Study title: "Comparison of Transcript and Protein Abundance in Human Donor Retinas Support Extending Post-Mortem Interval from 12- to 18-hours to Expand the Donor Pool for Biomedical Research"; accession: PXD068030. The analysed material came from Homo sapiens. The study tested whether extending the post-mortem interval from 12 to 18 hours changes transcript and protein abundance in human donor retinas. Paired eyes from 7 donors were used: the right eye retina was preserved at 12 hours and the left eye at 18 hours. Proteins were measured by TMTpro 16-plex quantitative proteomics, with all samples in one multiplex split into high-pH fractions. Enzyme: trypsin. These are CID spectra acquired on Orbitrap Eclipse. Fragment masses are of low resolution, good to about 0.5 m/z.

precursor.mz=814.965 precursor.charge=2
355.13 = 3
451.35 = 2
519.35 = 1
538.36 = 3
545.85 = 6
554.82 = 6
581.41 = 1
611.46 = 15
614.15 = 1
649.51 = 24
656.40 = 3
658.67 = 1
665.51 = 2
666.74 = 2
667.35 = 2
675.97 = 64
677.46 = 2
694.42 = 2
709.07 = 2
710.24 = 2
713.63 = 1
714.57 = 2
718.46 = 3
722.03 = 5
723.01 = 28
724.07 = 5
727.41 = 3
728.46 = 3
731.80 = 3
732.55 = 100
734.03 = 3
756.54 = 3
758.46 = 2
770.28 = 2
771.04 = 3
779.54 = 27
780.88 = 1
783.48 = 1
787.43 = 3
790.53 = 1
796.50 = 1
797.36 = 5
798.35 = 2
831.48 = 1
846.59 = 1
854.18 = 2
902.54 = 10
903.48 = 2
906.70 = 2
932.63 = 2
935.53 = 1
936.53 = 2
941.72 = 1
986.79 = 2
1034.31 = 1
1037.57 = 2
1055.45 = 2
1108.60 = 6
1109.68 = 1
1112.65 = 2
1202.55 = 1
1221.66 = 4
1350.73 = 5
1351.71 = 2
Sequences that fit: {"[TMTpro]-YLLQNTALEIF": "99%"}
Intensity explained: 5%
Bonds covered: 5 of 10
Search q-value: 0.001
Measured neutral mass: 1627.915 Da
Stretches of unproven order: Y1-L3, Q4-T6, I10-F11
Fragment annotation:
694.42 b3
1037.57 b6
1108.60 b7
1109.68 b7 13C
1221.66 b8
1350.73 b9
1351.71 b9 13C